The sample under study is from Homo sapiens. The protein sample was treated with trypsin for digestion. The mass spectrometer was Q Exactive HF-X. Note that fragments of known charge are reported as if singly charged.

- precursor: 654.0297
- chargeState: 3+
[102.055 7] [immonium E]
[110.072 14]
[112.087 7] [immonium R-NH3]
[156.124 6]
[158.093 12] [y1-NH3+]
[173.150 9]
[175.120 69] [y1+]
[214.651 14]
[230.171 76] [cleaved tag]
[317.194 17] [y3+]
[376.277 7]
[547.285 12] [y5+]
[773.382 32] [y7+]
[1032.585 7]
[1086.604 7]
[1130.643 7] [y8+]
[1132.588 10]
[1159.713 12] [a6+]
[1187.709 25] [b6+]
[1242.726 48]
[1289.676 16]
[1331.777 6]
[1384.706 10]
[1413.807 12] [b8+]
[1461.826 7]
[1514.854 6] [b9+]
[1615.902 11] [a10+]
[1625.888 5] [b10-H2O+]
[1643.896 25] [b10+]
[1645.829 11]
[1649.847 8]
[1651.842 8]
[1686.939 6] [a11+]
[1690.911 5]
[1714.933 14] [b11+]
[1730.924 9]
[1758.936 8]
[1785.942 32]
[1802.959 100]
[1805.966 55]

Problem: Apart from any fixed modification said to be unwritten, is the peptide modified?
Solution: Yes, the peptide carries acetylation on the N-terminus, a TMT 6/10/11-plex tag on K5 and a TMT 6/10/11-plex tag on K6.

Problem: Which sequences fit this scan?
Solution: (ac)-ATEEK(tmt)K(tmt)PETEAAR - firm

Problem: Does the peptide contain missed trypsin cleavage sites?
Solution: The missed-cleavage count is 1, with no cut after K5.